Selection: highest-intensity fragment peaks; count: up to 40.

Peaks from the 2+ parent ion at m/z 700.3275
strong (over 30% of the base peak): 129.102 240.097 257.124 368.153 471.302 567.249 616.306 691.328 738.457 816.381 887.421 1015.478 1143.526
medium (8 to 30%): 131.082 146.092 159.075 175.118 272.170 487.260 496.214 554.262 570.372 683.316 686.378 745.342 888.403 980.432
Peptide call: QQQQAAEESGAPR
Match probability: 90%
Alternative assignments: nothing close
Mods: none | Elemental formula: C55H90N20O23 | Monoisotopic mass: 1398.6488 Da | Backbone bonds with an ion: 9 of 12 | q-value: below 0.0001 | Residues whose order the peaks leave open: S9-A11
What each peak is:
| m/z | ion |
|---|---|
| 175.118 | y1 |
| 272.170 | y2 |
| 487.260 | y5 |
| 616.306 | y6 |
| 745.342 | y7 |
| 816.381 | y8 |
| 887.421 | y9 |
| 1015.478 | y10 |
| 1143.526 | y11 |
| 257.124 | b2 |
| 240.097 | b2-NH3 |
| 368.153 | b3-NH3 |
| 496.214 | b4-NH3 |
| 567.249 | b5-NH3 |
| 691.328 | p-H2O(2+) |

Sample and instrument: The sample derives from Nasonia vitripennis. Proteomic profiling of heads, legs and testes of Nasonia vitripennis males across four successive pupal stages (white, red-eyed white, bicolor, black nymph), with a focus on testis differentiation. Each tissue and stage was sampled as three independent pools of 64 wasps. Proteolysis was carried out with trypsin. Mass spectrometer used: Q Exactive HF.